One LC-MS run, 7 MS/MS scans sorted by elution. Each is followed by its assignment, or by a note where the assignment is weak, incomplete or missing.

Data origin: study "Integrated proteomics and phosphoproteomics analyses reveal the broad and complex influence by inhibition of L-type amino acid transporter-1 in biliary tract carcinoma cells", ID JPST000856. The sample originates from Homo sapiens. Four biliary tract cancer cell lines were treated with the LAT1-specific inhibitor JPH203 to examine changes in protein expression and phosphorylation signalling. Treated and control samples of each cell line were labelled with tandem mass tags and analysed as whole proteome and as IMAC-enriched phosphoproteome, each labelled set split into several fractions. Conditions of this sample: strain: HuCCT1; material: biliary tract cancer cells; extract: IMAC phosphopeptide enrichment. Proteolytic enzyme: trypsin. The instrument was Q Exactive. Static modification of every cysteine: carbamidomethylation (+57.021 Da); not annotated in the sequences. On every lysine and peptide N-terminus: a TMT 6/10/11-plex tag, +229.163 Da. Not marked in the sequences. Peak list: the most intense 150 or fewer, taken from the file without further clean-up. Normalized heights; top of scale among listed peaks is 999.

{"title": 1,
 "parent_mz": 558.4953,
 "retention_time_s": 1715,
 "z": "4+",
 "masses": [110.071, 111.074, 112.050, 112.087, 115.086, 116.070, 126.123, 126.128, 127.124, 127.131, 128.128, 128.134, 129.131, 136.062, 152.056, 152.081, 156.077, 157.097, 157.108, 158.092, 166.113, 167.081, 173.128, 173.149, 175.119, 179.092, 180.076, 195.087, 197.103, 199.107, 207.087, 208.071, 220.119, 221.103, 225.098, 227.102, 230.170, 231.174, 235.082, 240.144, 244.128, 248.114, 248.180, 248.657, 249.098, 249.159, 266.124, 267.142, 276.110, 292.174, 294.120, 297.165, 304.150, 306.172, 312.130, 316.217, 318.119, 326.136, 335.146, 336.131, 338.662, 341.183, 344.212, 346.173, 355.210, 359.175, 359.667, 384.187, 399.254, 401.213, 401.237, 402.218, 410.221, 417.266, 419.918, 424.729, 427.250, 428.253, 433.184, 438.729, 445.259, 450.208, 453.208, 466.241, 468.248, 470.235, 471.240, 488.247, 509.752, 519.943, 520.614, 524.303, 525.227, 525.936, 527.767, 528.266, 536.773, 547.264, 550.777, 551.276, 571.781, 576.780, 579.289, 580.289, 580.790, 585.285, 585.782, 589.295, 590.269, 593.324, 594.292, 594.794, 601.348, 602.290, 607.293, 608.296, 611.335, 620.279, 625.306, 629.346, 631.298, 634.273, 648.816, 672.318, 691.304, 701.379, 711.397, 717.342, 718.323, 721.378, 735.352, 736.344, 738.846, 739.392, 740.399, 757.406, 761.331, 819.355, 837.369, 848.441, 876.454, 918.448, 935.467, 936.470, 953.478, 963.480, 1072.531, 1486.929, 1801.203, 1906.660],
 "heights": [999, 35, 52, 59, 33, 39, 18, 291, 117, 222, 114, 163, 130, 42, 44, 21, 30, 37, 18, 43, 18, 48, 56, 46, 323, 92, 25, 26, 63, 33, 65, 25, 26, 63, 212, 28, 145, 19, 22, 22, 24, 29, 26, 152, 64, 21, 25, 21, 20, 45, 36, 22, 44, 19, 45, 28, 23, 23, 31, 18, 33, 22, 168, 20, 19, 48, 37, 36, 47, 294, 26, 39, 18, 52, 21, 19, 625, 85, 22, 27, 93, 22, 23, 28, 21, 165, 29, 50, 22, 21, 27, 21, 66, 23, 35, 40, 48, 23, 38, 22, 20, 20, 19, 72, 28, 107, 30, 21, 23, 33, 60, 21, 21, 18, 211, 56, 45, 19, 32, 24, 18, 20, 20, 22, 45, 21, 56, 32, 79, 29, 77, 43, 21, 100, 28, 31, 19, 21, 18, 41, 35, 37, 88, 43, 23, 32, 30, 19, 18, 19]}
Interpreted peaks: immonium H 110.071 | immonium H+i 111.074 | immonium R-NH3 112.087 | reporter ion 126.123 | reporter ion 126.128 | reporter ion 127.124 | reporter ion 127.131 | reporter ion 128.128 | reporter ion 128.134 | reporter ion 129.131 | y1-H2O 157.108 | y1-NH3 158.092 | y1 175.119 | HS-CO internal 197.103 | PE-CO internal 199.107 | HS-H2O internal 207.087 | HS internal 225.098 | PE internal 227.102 | tag ion 230.170 | tag ion+i 231.174 | QH internal 266.124 | SHS-H2O internal 294.120 | y5-H3PO4²⁺ 304.150 | SHS internal 312.130 | a1 316.217 | b1 344.212 | y3-NH3 384.187 | y3 401.213 | y3+i 402.218 | y7-H3PO4²⁺ 424.729 | b2-H3PO4 427.250 | b2-H3PO4+i 428.253 | b6-H3PO4²⁺ 438.729 | PSQH internal 450.208 | HSIQ internal 466.241 | y4-H3PO4 470.235 | y4-H3PO4+i 471.240 | b3-H3PO4 524.303 | b2 525.227 | y9-H3PO4²⁺ 536.773 | b8-H3PO4²⁺ 550.777 | b8-H3PO4²⁺+i 551.276 | y10-H3PO4²⁺ 580.289 | y10-H3PO4²⁺+i 580.790 | a3 594.292 | y5-H3PO4 607.293 | y5-H3PO4+i 608.296 | b4-H3PO4 611.335 | y10-H2O²⁺ 620.279 | b9-H2O²⁺ 634.273 | y11-H3PO4²⁺ 648.816 | b4-H2O 691.304 | y6-H3PO4 735.352 | b5-H3PO4 739.392 | b5-H3PO4+i 740.399 | b5-H2O 819.355 | b5 837.369 | y7-H3PO4 848.441 | b6-H3PO4 876.454 | y8-H3PO4 935.467 | y8-H3PO4+i 936.470 | b7-H3PO4 963.480 | y9-H3PO4 1072.531
Rank 1: NT[+79.9663]PSQHSHSIQHS[+79.9663]PER, probability 85%; or NTPS[+79.9663]QHSHSIQHS[+79.9663]PER, probability 10%; or NTPSQHS[+79.9663]HSIQHS[+79.9663]PER, probability 5%
The doubt is over which residue is modified.

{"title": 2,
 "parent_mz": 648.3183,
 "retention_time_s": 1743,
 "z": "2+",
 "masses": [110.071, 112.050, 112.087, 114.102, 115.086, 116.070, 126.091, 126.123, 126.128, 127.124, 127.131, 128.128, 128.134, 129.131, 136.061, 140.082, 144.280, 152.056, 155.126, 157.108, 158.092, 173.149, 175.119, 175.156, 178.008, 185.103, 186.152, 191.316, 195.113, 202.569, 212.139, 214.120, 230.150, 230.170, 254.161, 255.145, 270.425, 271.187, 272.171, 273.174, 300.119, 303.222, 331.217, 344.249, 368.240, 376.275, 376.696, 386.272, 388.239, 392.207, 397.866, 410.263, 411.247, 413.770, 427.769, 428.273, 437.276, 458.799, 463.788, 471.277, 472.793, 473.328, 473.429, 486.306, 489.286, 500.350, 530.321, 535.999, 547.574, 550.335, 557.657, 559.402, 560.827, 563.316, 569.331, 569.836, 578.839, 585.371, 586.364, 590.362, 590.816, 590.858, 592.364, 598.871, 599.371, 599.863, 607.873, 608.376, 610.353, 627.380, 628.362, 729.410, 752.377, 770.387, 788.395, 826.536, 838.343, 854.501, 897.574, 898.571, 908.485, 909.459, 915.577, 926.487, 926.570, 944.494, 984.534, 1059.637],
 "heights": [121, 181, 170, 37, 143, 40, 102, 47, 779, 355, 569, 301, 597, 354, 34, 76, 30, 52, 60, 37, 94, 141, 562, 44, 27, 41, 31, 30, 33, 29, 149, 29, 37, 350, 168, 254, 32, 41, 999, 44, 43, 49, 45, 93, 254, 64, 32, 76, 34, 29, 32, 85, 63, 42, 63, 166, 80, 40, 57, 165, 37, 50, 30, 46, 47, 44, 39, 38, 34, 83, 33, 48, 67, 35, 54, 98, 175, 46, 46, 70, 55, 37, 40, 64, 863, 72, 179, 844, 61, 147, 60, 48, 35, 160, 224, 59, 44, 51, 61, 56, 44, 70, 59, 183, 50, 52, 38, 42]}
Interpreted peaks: immonium R-NH3 112.087 | reporter ion 126.123 | reporter ion 126.128 | reporter ion 127.124 | reporter ion 127.131 | reporter ion 128.128 | reporter ion 128.134 | reporter ion 129.131 | y1-H2O 157.108 | y1-NH3 158.092 | y1 175.119 | tag ion 230.170 | y2-H2O 254.161 | y2-NH3 255.145 | y2 272.171 | y2+i 273.174 | a1 303.222 | b1 331.217 | b2 388.239 | y3-H2O 410.263 | y3-NH3 411.247 | y3 428.273 | b3-H2O 471.277 | b3 489.286 | b6-H3PO4 770.387 | b7-H3PO4 926.487
Rank 1: TGTPS[+79.9663]DRPR, probability 75%

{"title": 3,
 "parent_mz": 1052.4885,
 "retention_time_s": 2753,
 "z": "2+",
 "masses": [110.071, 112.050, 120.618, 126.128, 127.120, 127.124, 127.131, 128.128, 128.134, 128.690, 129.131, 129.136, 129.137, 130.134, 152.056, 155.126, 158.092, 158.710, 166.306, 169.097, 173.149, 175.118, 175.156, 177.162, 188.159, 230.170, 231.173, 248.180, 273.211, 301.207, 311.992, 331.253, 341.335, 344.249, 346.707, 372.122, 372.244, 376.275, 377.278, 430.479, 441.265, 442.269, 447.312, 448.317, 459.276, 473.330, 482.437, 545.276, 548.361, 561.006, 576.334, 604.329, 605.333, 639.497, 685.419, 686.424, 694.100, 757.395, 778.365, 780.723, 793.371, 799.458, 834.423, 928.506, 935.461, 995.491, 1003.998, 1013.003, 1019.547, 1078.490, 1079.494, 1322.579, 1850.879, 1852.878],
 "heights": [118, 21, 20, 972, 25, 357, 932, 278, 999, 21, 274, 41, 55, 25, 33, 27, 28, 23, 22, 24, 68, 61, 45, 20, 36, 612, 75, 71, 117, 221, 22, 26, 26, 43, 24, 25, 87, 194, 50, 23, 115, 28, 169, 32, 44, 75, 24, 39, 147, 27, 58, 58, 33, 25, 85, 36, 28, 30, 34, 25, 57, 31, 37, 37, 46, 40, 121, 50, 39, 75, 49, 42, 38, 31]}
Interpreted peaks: immonium H 110.071 | reporter ion 126.128 | reporter ion 127.120 | reporter ion 127.124 | reporter ion 127.131 | reporter ion 128.128 | reporter ion 128.134 | reporter ion 129.131 | reporter ion 129.136 | reporter ion 129.137 | reporter ion 130.134 | tag ion 230.170 | tag ion+i 231.173 | a1 273.211 | b1 301.207 | a2 344.249 | b2 372.244 | y1 376.275 | y1+i 377.278 | b3-H2O 441.265 | b3-H2O+i 442.269 | y2 447.312 | y2+i 448.317 | b3 459.276 | y3 548.361 | b4-H2O 604.329 | b4-H2O+i 605.333 | y4 685.419 | y4+i 686.424 | y5 799.458 | b6-H3PO4 834.423 | y6 928.506 | b8-H3PO4 1078.490 | b8-H3PO4+i 1079.494
Rank 1: AASYT[+79.9663]EEDENHTAK, probability 65%; or AAS[+79.9663]YTEEDENHTAK, probability 35%
The doubt is over which residue is modified.

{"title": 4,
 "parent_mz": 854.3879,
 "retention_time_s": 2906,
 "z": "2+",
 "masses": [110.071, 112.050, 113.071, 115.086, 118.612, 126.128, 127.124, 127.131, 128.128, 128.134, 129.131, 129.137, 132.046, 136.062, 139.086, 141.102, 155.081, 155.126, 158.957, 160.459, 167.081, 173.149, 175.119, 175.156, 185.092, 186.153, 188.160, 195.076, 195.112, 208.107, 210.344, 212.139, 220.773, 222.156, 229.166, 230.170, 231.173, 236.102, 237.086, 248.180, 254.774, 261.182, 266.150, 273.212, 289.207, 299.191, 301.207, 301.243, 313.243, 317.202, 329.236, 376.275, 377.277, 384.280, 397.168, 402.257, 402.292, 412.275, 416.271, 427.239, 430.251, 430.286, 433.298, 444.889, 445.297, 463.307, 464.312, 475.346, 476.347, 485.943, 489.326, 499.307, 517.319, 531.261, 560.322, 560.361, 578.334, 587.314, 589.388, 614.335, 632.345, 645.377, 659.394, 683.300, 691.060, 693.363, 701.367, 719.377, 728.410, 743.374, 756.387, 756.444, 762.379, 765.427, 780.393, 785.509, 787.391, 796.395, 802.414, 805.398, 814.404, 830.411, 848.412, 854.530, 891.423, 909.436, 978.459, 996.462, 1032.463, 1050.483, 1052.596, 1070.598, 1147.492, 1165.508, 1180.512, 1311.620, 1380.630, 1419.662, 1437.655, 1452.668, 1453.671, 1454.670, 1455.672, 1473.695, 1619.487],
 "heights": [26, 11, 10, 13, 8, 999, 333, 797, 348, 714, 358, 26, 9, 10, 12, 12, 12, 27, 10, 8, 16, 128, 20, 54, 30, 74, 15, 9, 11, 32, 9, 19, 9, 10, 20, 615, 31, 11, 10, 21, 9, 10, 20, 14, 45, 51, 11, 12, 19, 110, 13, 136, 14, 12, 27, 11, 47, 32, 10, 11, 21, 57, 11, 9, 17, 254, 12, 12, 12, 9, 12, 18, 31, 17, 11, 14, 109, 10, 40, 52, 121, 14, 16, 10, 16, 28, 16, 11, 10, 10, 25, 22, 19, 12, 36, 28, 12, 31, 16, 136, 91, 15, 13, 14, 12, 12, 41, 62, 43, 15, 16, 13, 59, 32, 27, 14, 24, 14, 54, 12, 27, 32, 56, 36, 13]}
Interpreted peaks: reporter ion 126.128 | reporter ion 127.124 | reporter ion 127.131 | reporter ion 128.128 | reporter ion 128.134 | reporter ion 129.131 | reporter ion 129.137 | tag ion 230.170 | tag ion+i 231.173 | a1 289.207 | b1 317.202 | y1 376.275 | y1+i 377.277 | a2 402.292 | b2-H2O 412.275 | b2 430.286 | y2-H2O 445.297 | y2 463.307 | y2+i 464.312 | a3 489.326 | b3-H2O 499.307 | b3 517.319 | y3-H2O 560.322 | y3 578.334 | b4-H2O 614.335 | b4 632.345 | y4 693.363 | b5-H3PO4 701.367 | y5-H2O 762.379 | y5 780.393 | parent-H3PO4²⁺ 805.398 | b6-H3PO4 830.411 | y6-H2O 891.423 | y6 909.436 | y7-H3PO4 978.459 | b8-H3PO4 1032.463 | b9-H3PO4 1147.492 | y9-H3PO4 1180.512
Rank 1: SLSDS[+79.9663]ESDDSK, probability 80%; or SLSDSES[+79.9663]DDSK, probability 20%
The doubt is over which residue is modified.

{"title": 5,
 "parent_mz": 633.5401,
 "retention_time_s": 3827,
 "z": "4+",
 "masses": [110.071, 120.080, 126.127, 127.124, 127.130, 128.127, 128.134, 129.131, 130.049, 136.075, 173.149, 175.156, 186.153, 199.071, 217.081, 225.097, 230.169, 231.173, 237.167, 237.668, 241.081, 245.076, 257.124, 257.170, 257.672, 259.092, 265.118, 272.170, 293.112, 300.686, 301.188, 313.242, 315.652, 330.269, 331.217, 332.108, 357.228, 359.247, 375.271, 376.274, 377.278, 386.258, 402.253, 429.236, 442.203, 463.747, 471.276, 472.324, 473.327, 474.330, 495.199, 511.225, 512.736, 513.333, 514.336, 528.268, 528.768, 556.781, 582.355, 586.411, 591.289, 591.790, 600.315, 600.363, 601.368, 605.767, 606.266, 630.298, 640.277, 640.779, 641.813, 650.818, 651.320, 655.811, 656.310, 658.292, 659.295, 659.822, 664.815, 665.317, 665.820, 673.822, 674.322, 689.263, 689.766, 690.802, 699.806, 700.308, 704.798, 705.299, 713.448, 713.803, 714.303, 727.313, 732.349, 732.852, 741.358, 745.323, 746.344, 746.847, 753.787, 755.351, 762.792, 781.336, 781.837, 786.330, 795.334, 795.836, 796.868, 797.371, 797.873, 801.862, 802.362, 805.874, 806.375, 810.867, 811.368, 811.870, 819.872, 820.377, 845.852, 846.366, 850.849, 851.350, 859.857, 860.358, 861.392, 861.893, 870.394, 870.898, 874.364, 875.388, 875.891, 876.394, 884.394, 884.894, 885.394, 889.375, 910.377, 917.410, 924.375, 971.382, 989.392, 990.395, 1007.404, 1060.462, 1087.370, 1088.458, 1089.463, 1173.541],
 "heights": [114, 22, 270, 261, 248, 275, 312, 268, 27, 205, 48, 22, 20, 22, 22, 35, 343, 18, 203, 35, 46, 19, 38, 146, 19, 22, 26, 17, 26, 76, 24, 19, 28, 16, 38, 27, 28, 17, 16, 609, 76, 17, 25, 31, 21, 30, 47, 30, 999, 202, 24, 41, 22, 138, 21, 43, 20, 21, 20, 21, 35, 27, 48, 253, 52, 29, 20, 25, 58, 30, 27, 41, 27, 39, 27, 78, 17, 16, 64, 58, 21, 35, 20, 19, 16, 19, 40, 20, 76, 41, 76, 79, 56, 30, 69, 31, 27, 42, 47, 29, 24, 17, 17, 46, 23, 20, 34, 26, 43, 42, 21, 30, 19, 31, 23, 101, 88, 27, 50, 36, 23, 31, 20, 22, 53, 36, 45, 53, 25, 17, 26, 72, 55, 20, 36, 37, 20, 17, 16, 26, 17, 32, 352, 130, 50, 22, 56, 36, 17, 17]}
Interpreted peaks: reporter ion 126.127 | reporter ion 127.124 | reporter ion 127.130 | reporter ion 128.127 | reporter ion 128.134 | reporter ion 129.131 | immonium Y 136.075 | SE-H2O internal 199.071 | SE internal 217.081 | tag ion 230.169 | tag ion+i 231.173 | y2²⁺ 237.167 | y2²⁺+i 237.668 | EE-H2O internal 241.081 | EE internal 259.092 | EY-CO internal 265.118 | EY internal 293.112 | b1 331.217 | y1-NH3 359.247 | y1 376.274 | y1+i 377.278 | b2 402.253 | b6-H3PO4²⁺ 429.236 | b3-H3PO4 471.276 | y2 473.327 | y2+i 474.330 | b7-H3PO4²⁺ 512.736 | y3 586.411 | b4-H3PO4 600.315 | b9-H3PO4²⁺ 605.767 | b9-H3PO4²⁺+i 606.266 | b10-H2O²⁺ 689.263 | b10-H2O²⁺+i 689.766 | b11-H3PO4²⁺ 713.803 | b11-H3PO4²⁺+i 714.303 | b11-H2O²⁺ 753.787 | b11²⁺ 762.792 | b5-H2O 781.336 | b12-H3PO4²⁺ 795.334 | b12-H3PO4²⁺+i 795.836 | b13-H3PO4²⁺ 859.857 | b13-H3PO4²⁺+i 860.358 | b14-H3PO4²⁺ 924.375
Rank 1: TAS[+79.9663]ETRS[+79.9663]EGSEYEEIPK, probability 70%; or TAS[+79.9663]ET[+79.9663]RSEGSEYEEIPK, probability 20%
The doubt is over which residue is modified.

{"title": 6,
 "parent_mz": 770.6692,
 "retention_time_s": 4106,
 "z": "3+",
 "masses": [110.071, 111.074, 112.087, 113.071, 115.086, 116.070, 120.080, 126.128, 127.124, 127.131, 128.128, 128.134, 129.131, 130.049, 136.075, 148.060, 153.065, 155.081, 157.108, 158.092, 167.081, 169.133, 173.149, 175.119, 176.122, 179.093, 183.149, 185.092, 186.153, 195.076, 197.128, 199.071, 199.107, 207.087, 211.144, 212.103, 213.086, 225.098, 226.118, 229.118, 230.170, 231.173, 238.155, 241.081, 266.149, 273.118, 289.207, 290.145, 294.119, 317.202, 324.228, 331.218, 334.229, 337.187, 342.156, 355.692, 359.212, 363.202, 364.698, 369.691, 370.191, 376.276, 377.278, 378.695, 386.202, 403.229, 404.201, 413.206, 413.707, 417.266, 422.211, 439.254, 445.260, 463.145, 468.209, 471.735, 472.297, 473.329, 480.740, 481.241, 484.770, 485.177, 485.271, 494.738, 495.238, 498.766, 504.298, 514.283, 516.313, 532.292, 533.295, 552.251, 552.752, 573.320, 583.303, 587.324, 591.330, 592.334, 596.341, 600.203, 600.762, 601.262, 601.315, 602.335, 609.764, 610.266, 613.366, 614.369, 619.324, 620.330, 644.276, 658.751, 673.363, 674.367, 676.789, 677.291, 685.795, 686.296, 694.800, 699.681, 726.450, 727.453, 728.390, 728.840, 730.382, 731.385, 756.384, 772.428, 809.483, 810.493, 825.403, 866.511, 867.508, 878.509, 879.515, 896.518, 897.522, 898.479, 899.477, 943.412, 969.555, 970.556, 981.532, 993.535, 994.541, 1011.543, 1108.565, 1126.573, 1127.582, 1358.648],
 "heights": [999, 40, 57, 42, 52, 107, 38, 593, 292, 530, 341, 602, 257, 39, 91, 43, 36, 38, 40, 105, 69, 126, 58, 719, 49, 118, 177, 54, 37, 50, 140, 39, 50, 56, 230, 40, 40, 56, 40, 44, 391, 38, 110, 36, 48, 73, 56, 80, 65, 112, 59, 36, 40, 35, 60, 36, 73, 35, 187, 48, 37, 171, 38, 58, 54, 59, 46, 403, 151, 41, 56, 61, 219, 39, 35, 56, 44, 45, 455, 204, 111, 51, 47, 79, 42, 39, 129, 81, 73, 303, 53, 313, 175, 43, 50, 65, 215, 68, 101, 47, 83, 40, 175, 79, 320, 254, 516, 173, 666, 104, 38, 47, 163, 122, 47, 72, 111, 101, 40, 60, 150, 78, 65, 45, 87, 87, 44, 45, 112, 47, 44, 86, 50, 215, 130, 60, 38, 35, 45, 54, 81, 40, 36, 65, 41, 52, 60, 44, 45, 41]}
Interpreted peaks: immonium H 110.071 | immonium H+i 111.074 | immonium R-NH3 112.087 | reporter ion 126.128 | reporter ion 127.124 | reporter ion 127.131 | reporter ion 128.128 | reporter ion 128.134 | reporter ion 129.131 | immonium Y 136.075 | y1-H2O 157.108 | y1-NH3 158.092 | y1 175.119 | y1+i 176.122 | LP-CO internal 183.149 | SH-H2O internal 207.087 | LP internal 211.144 | SH internal 225.098 | ID internal 229.118 | tag ion 230.170 | tag ion+i 231.173 | y2-NH3 273.118 | a1 289.207 | y2 290.145 | b1 317.202 | LPL internal 324.228 | b5-H2O²⁺ 369.691 | b5-H2O²⁺+i 370.191 | b5²⁺ 378.695 | y3-NH3 386.202 | y3 403.229 | b6-H3PO4²⁺ 413.206 | b6-H3PO4²⁺+i 413.707 | a2 417.266 | PLID internal 439.254 | b2 445.260 | b7-H3PO4²⁺ 494.738 | b7-H3PO4²⁺+i 495.238 | a3 504.298 | b3-H2O 514.283 | y4 516.313 | b3 532.292 | b3+i 533.295 | b8-H3PO4²⁺ 552.251 | b8-H3PO4²⁺+i 552.752 | a4 591.330 | a4+i 592.334 | y5-NH3 596.341 | b4-H2O 601.315 | b9-H3PO4²⁺ 609.764 | b9-H3PO4²⁺+i 610.266 | y5 613.366 | y5+i 614.369 | b4 619.324 | b4+i 620.330 | b9²⁺ 658.751 | y11-NH3²⁺ 685.795 | y11-NH3²⁺+i 686.296 | y6 726.450 | y6+i 727.453 | a5 728.390 | b5 756.384 | y7-H3PO4 809.483 | y7-H3PO4+i 810.493 | b6-H3PO4 825.403 | y8-H3PO4 896.518 | y8-H3PO4+i 897.522 | y9-H3PO4 1011.543 | y10-H3PO4 1126.573 | y10-H3PO4+i 1127.582
Rank 1: SQSSHS[+79.9663]YDDST[+79.9663]LPLIDR, probability 75%; or SQSSHS[+79.9663]YDDS[+79.9663]TLPLIDR, probability 25%
The doubt is over which residue is modified.

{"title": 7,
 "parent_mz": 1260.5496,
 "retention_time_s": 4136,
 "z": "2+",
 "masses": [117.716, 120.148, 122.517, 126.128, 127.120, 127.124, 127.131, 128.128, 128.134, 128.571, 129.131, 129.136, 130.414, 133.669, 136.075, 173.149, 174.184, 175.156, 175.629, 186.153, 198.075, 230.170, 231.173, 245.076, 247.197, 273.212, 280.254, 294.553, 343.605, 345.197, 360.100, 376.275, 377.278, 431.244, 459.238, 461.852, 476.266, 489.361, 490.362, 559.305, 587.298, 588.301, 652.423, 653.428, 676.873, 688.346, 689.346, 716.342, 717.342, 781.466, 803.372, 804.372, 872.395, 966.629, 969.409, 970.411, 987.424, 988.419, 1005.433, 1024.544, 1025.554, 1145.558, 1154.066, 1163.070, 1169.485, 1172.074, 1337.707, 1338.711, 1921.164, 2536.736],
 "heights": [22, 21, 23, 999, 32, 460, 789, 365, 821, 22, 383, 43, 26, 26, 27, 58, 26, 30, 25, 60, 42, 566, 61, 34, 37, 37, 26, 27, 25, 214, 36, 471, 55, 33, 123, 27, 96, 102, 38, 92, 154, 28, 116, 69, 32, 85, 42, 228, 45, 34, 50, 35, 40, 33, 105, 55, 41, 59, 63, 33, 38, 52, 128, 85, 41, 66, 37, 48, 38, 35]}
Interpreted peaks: reporter ion 126.128 | reporter ion 127.120 | reporter ion 127.124 | reporter ion 127.131 | reporter ion 128.128 | reporter ion 128.134 | reporter ion 129.131 | reporter ion 129.136 | immonium Y 136.075 | tag ion 230.170 | tag ion+i 231.173 | b1 345.197 | y1 376.275 | y1+i 377.278 | a2 431.244 | b2 459.238 | y2 489.361 | y2+i 490.362 | a3 559.305 | b3 587.298 | b3+i 588.301 | y3 652.423 | y3+i 653.428 | a4 688.346 | a4+i 689.346 | b4 716.342 | b4+i 717.342 | y4 781.466 | b5 803.372 | b5+i 804.372 | b6-H3PO4 872.395 | b7-H3PO4 987.424 | y7-H3PO4 1024.544 | y7-H3PO4+i 1025.554 | y10-H3PO4 1337.707 | y10-H3PO4+i 1338.711
Rank 1: DNQESS[+79.9663]DAELS[+79.9663]SSEYIK, probability 35%; or DNQESS[+79.9663]DAELSSS[+79.9663]EYIK, probability 30%; or DNQESS[+79.9663]DAELSS[+79.9663]SEYIK, probability 20%; or DNQESSDAELS[+79.9663]SS[+79.9663]EYIK, probability 5%
The doubt is over which residue is modified.